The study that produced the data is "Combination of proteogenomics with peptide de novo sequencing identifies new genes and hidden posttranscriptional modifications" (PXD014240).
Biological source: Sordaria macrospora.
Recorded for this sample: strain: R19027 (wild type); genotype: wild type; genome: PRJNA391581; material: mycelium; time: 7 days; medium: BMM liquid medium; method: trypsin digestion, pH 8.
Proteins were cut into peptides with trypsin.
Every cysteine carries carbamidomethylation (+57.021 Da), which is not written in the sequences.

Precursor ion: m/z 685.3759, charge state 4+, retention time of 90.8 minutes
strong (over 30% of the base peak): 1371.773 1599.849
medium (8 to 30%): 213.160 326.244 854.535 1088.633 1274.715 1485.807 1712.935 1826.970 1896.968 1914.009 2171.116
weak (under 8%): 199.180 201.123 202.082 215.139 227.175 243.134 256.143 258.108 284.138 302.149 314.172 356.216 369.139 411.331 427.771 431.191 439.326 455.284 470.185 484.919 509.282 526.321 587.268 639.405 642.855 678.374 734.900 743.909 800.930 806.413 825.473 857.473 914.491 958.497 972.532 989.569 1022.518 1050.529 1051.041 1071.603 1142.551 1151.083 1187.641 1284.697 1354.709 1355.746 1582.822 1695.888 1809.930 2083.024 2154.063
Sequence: VLLIEAGESNLNNPWVFRPGIFPR (confidence 99%)
Chemical formula: C128H196N34O33
Calculated monoisotopic mass: 2737.4704 Da
Intensity explained: 82%
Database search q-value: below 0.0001
Organism: Sordaria macrospora
Precursor neutral mass: 2737.474 Da
Stretches of unproven order: V1-L2, G7-E8, R18-R24
Fragment matches:
199.180,int. LL-CO
202.082,int. SN
213.160,b2
215.139,int. IE-CO
227.175,int. LL
243.134,int. IE
256.143,int. PW-CO
258.108,int. EAG
284.138,int. PW
314.172,int. IEA
326.244,b3
356.216,int. LIE
411.331,a4
439.326,b4
639.405,b6
734.900,y12-NH3^2
825.473,b8
972.532,y8-NH3
989.569,y8
1050.529,y18^2
1071.603,y9-NH3
1088.633,y9
1274.715,y10
1371.773,y11
1485.807,y12
1582.822,y13-NH3
1599.849,y13
1712.935,y14
1809.930,y15-NH3
1826.970,y15
1896.968,b17
1914.009,y16
2083.024,y18-NH3
2154.063,y19-NH3
2171.116,y19